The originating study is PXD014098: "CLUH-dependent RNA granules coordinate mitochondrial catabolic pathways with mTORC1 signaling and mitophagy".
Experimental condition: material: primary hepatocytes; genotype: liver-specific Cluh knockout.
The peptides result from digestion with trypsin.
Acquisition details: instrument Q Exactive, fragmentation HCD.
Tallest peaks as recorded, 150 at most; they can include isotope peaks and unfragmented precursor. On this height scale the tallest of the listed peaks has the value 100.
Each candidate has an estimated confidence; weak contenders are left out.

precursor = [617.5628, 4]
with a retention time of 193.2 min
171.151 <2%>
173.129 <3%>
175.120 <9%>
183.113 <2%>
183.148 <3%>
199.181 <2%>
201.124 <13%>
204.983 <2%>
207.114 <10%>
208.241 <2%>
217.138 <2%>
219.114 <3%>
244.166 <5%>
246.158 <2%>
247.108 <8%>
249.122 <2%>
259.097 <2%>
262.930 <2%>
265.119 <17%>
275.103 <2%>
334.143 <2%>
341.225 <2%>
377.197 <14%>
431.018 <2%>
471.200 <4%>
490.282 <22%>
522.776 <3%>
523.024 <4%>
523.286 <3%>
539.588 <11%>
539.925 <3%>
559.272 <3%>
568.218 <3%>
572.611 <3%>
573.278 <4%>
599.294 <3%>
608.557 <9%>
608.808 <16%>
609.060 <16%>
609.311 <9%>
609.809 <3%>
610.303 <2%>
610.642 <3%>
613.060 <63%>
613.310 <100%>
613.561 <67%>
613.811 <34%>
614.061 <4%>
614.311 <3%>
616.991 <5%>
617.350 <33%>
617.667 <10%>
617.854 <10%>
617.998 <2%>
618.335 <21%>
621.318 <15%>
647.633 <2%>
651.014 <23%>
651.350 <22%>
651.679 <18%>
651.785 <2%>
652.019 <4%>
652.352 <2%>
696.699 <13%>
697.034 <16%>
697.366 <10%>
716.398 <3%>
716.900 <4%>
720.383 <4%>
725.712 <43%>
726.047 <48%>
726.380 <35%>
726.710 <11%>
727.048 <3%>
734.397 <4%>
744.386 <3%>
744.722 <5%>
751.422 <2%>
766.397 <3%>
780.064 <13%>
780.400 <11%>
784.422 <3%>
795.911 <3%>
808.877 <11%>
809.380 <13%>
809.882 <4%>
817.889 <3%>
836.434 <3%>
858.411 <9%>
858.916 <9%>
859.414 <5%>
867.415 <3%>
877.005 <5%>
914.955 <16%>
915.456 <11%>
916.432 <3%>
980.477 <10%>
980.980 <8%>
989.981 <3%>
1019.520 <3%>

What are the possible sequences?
{"EYSHTFRDALREEVLMLMAR": "very strong"}

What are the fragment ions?
y1+ 175.120
y2+ 246.158
internal TF 249.122
a2+ 265.119
b2-H2O+ 275.103
y3+ 377.197
y4+ 490.282
y17++++ 522.776
y17++++ iso1 523.024
precursor-H2O++++ 613.060
precursor-NH3++++ 613.310
precursor-NH3++++ iso1 613.561
precursor-NH3++++ iso2 613.811
precursor-NH3++++ iso3 614.061
y5+ 621.318
y16+++ 651.014
y16+++ iso1 651.350
y16+++ iso2 651.679
y16+++ iso3 652.019
y17+++ 696.699
y17+++ iso1 697.034
y17+++ iso2 697.366
y12++ 716.398
y12++ iso1 716.900
y18+++ 725.712
y18+++ iso1 726.047
y18+++ iso2 726.380
y18+++ iso3 726.710
y6+ 734.397
y19+++ 780.064
y19+++ iso1 780.400
b13-H2O++ 808.877
b13-NH3++ 809.380
b13-NH3++ iso1 809.882
b13++ 817.889
b14-H2O++ 858.411
b14-H2O++ iso1 858.916
b14-H2O++ iso2 859.414
b14++ 867.415
b15-H2O++ 914.955
b15-H2O++ iso1 915.456
b16-H2O++ 980.477
b16-H2O++ iso1 980.980